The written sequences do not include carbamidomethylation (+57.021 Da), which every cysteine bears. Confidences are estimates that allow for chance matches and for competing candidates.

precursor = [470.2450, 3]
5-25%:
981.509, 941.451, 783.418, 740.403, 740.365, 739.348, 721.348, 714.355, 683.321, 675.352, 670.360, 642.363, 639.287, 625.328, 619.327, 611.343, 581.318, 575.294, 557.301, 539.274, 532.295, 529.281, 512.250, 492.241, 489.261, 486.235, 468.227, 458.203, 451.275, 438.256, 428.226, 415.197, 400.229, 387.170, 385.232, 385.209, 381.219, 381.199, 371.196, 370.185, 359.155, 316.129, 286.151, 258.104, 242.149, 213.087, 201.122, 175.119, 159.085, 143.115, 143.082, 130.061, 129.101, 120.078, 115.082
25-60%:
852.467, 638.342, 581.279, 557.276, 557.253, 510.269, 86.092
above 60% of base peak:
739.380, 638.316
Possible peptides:
* AAVWEITGAEFSK, high
PTMs: none | Calculated monoisotopic mass: 1407.7034 Da | Intensity explained: 30% | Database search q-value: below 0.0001 | Protein: DNA ligase 3 (LIG3, P49916) | Taxon: Homo sapiens | Measured neutral mass: 1407.713 Da | Stretches of unproven order: G8-E10, F11-K13
Fragment annotation:
638.316: y6
557.276: b5
529.281: a5
381.219: y3
492.241: y4-18
739.348: y7
120.078: imm F
370.185: y7^2
721.348: y7-18
242.149: b3
670.360: b6
359.155: internal-TGAE
428.226: b4
415.197: internal-VWE
486.235: internal-AVWE
143.082: b2
642.363: a6

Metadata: Derived from Homo sapiens. The sample: strain: 414C2 induced pluripotent stem cell line; material: cells. Peptides were generated by digestion with trypsin. The instrument in this experiment was TripleTOF 5600.